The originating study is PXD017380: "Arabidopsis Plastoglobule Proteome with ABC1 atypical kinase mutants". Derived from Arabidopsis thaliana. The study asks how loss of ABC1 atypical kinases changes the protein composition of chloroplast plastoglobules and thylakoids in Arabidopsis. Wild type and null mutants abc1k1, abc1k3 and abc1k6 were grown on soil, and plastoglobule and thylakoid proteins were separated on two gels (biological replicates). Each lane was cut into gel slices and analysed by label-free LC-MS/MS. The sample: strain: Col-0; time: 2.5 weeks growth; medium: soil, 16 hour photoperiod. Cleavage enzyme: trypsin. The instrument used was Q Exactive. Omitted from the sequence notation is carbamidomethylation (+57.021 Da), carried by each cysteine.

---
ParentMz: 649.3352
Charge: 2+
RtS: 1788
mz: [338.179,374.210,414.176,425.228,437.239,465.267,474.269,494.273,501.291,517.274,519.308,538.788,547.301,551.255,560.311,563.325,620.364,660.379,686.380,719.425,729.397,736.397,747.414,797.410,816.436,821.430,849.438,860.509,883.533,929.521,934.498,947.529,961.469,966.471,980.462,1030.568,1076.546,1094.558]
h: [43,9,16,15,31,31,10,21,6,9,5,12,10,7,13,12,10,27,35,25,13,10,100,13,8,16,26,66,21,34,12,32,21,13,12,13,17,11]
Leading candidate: LSHVGPGVLSM[Oxidation]AN [99%]
Molecular formula: C55H92N16O18S | Calculated monoisotopic mass: 1296.6496 Da | Precursor error: +4.8 ppm | Protein match: Photosynthetic NDH subunit of lumenal location 5, chloroplastic (PNSL5, Q9ASS6) | Location: 179-191 | Specificity: one end was not made by the enzyme
Annotated peaks: 338.179 b3 | 374.210 b8^2 | 465.267 b10-18^2 | 474.269 b10^2 | 494.273 b5 | 538.788 b11-18^2 | 551.255 y5 | 729.397 b8-18 | 747.414 b8 | 797.410 y9-64 | 860.509 b9 | 929.521 b10-18 | 947.529 b10 | 1030.568 b11-64 | 1076.546 b11-18 | 1094.558 b11